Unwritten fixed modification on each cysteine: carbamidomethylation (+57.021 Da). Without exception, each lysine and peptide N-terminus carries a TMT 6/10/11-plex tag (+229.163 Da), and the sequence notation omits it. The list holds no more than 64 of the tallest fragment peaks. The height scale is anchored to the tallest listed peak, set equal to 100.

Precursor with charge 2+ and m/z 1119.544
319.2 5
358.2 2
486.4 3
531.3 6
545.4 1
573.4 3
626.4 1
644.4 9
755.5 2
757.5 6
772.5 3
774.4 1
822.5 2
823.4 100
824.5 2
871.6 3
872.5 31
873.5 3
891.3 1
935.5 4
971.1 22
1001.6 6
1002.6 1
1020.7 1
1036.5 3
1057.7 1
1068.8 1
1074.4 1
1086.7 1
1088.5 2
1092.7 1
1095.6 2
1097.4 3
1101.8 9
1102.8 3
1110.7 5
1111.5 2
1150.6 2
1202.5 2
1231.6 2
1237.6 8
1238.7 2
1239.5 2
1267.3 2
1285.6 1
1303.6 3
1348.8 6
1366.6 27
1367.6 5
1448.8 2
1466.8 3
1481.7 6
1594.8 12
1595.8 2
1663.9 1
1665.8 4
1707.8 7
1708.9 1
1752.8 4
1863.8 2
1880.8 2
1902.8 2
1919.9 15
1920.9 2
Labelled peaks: y3 = 319.2 | y5 = 531.3 | y7 = 772.5 | y8 = 935.5 | y9 = 1036.5 | y11 = 1237.6 | y12 = 1366.6 | y13 = 1481.7 | y15 = 1665.8 | y16 = 1752.8 | b1 = 358.2 | b2 = 486.4 | b3 = 573.4 | b5 = 757.5 | b6 = 872.5 | b7 = 1001.6 | b8 = 1088.5 | b9 = 1202.5 | b10 = 1303.6 | b11 = 1466.8 | b13 = 1707.8 | b15 = 1919.9 | y7-NH3 = 755.5 | y12-H2O = 1348.8 | b10-H2O = 1285.6 | b11-H2O = 1448.8 | b15-NH3 = 1902.8 | y6 or b4 = 644.4 | y14 or b12 = 1594.8 | p-H2O++ = 1110.7 | b6 iso1 = 873.5 | b7 iso1 = 1002.6 | y11 iso1 = 1238.7 | y12 iso1 = 1367.6 | b13 iso1 = 1708.9 | b15 iso1 = 1920.9
Suggested sequence: QQSALDESNTYQLPDGSR 0.99
Modified residues: only the fixed ones
Formula: C90[13C]4H149N26[15N]O36
Theoretical neutral mass: 2237.0763 Da
Intensity explained: 55%
Cleavages seen: 12 of 17
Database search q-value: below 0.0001
Protein: Actin-like protein 8 (ACTL8, Q9H568)
Position in protein: 228-245
Protein's organism: Homo sapiens
Observed mass: 2237.073 Da

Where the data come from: The material is from Homo sapiens. Protease for the digest: trypsin. The fragmentation method was CID, and the measurements were made on Orbitrap Fusion. Fragment masses are of low resolution, good to about 0.5 m/z.